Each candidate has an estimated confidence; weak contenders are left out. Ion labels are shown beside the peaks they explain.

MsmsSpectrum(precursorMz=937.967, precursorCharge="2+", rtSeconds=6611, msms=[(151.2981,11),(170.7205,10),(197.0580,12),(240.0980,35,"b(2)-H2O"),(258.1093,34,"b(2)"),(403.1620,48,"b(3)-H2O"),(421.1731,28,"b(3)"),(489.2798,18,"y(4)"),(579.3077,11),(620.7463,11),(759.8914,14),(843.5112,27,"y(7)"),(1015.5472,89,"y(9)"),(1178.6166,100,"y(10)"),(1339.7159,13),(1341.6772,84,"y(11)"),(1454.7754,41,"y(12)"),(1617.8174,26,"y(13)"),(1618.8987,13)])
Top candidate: EQYLYYGDQLLSLNR (firm)
Mods: none
Molecular formula: C85H127N21O27
Calculated monoisotopic mass: 1873.9210 Da
Intensity explained: 85%
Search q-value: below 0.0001
Observed mass: 1873.919 Da
Order taken from the database: E1-Q2, G7-D8, Q9-L11, S12-R15

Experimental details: organism=Mus musculus. Enzyme: trypsin. How were the spectra acquired? On Orbitrap Exploris 480, using HCD.